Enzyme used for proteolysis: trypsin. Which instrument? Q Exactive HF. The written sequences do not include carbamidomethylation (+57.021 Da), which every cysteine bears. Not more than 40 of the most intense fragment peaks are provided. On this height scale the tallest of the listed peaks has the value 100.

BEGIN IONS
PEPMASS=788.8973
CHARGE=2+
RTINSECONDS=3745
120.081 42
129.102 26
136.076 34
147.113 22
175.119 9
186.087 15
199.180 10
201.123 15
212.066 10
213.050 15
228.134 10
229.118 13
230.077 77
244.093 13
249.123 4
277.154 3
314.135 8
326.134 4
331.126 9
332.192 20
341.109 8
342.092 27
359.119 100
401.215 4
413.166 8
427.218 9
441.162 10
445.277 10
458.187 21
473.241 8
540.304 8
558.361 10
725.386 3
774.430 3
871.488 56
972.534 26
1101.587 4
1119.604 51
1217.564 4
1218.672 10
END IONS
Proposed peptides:
1) DNEVFTPTDLINAK - very high, 99%
Molecular formula: C69H109N17O25; Theoretical neutral mass: 1575.7781 Da; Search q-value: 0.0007; Measured neutral mass: 1575.780 Da
Peak assignments: 359.119 [b(3)]; 230.077 [b(2)]; 871.488 [y(8)]; 1119.604 [y(10)]; 120.081 [immonium F]; 342.092 [b(3)-NH3]; 129.102 [y(1)-H2O]; 972.534 [y(9)]; 147.113 [y(1)]; 458.187 [b(4)]; 332.192 [y(3)]; 186.087 [internal NA]; 213.050 [b(2)-NH3]; 201.123 [y(2)-NH3]; 229.118 [internal EV]; 244.093 [internal NE]; 558.361 [y(5)]; 445.277 [y(4)]; 228.134 [internal IN]; 212.066 [b(2)-H2O]; 441.162 [b(4)-NH3]; 1218.672 [y(11)]; 427.218 [internal PTDL]; 331.126 [a(3)]; 314.135 [internal PTD]; 540.304 [internal PTDLI]; 341.109 [b(3)-H2O]; 249.123 [internal FT]; 1101.587 [y(10)-H2O]; 774.430 [y(7)]